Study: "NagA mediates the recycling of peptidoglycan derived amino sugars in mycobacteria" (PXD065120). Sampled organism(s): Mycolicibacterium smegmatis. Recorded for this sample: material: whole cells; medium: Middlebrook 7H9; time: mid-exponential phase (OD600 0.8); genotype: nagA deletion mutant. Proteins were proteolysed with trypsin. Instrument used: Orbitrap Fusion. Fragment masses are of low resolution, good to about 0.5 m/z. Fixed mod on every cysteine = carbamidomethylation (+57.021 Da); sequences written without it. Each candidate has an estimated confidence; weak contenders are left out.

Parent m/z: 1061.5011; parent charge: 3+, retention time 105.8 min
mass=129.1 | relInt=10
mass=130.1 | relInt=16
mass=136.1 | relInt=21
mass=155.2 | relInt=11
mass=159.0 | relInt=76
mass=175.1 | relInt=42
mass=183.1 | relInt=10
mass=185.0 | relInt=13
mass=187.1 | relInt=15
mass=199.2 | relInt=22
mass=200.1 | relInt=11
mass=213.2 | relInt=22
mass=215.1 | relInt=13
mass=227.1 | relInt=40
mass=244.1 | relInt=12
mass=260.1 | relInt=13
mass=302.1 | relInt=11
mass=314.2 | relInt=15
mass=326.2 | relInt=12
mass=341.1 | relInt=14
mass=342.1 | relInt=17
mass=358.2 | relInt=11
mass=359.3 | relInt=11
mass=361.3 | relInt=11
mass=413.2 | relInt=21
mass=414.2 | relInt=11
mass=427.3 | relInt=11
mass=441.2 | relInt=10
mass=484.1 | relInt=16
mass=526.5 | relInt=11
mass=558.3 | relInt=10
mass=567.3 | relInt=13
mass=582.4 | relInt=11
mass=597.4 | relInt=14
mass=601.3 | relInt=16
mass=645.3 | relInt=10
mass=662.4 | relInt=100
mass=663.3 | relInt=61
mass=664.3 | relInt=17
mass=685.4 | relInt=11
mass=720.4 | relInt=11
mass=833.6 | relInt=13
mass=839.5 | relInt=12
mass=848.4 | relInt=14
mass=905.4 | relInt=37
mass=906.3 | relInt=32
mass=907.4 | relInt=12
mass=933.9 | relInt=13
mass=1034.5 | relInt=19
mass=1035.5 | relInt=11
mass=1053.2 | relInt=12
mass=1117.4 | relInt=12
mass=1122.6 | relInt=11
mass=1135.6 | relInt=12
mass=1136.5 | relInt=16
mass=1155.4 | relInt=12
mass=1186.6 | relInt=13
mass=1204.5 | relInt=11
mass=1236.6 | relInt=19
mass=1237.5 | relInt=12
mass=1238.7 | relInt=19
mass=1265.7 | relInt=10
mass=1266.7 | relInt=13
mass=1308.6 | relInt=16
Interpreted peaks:
175.1: y1 +R
361.3: y3 +AD
662.4: y6 +PGF
848.4: y7 +W
905.4: y8 +G
1034.5: y9 +E
1135.6: y10 +T
1236.6: y11 +T
227.1: b2 +LL
358.2: b3 +M
685.4: b6 +QAQ
645.3: y6-NH3
839.5: b8-H2O
199.2: a2
136.1: immonium Y
159.0: immonium W
1035.5: y9 isotope
1237.5: y11 isotope
Potential peptides:
1. LLMQAQTALGSYADPEWATTEGWPGFADR, probability 90%
Mods: none; Chemical formula: C143H208N36O45S; Error: -0.0 ppm; Source protein: Aminopeptidase N (MSMEI_4573, I7FI17); Location: 608-636; Organism: Mycolicibacterium smegmatis; Residues the ladder does not order: Q4-Q6, T7-A18, P24-F26, A27-D28